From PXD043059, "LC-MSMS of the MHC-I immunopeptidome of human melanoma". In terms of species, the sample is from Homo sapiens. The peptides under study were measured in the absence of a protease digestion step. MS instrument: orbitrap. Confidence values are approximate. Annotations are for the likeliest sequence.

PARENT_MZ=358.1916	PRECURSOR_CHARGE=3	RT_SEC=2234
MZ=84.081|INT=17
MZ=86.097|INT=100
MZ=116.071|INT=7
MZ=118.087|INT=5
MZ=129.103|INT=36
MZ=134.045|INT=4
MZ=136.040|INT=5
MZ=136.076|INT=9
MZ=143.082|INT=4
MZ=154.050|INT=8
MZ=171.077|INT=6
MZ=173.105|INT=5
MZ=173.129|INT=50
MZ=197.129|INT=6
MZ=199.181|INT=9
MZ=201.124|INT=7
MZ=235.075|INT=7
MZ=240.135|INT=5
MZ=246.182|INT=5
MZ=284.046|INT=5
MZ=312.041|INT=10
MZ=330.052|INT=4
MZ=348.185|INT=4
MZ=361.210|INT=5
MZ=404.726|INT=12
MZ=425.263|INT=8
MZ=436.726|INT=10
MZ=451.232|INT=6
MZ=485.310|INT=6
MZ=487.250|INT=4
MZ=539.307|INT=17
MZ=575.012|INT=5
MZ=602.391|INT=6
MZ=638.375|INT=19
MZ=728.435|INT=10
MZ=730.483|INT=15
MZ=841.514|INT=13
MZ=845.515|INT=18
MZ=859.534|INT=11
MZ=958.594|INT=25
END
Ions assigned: 425.263: y3 +HRL, 539.307: y4 +N, 638.375: y5 +V, 436.726: y7++ +SM[Oxidation], 201.124: b2 +SL, 404.726: y7-CH4SO++, 173.129: a2, 235.075: internal SM[Oxidation], 86.097: imm L/I
Sequence: SLSM[Oxidation]VNHRL
Conf.: 0.99
Not ruled out: none
PTMs: oxidation on M4
Chemical formula: C44H77N15O14S
Monoisotopic mass: 1071.5495 Da
Matched intensity: 45%
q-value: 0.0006
Taxon: Homo sapiens
Order taken from the database: S1-L2, S3-M4, H7-L9